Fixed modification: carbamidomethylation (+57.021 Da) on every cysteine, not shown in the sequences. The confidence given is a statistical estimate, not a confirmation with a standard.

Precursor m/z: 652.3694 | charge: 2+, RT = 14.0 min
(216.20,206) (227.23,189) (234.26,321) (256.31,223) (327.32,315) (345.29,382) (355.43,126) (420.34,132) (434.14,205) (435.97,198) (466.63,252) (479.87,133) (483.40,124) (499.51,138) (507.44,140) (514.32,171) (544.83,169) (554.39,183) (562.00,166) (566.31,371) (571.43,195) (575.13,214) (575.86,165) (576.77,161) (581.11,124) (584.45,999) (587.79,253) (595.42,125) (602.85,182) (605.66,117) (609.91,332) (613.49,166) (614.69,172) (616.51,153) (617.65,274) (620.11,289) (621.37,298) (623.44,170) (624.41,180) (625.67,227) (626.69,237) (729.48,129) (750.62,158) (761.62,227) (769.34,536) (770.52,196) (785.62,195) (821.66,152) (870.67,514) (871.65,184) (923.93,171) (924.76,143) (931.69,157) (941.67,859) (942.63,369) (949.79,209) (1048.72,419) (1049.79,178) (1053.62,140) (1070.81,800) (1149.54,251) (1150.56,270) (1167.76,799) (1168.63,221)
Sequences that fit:
- K[Label:13C(6)15N(2)]PEATSQAQVTK[Label:13C(6)15N(2)]	very strong
PTMs: a heavy SILAC label on K1 and a heavy SILAC label on K12; Error: +9.8 ppm; Bond coverage: 8 of 11; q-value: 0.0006
Peak labels: y2 (256.31), y3 (355.43), y4 (483.40), y5 (554.39), y8 (870.67), y8^2 (435.97), y9 (941.67), y10 (1070.81), y11 (1167.76), y11^2 (584.45), b2 (234.26), b7 (750.62), b8 (821.66), b10 (1048.72), y10-NH3 (1053.62), b2-H2O (216.20), b3-H2O (345.29), b9-H2O (931.69), a5 (507.44), y8 isotope (871.65), y9 isotope (942.63), b10 isotope (1049.79), y11 isotope (1168.63)

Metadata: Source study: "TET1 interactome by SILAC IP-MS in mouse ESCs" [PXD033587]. The sample was taken from Mus musculus. The study asks whether TET1 has catalytic activity-independent functions at bivalent genes in mouse embryonic stem cells by mapping its protein interactome. FLAG-tagged TET1 immunoprecipitates were compared with empty-vector immunoprecipitates by SILAC, in two label-swapped biological replicates. The sample: material: embryonic stem cells; silac mix: empty vector IP (light) vs Tet1 FLAG IP (heavy). Digestion protease: trypsin. Peptides were fragmented with CID and the spectra were recorded on LTQ Orbitrap Velos. Fragment m/z values are accurate only to about 0.5.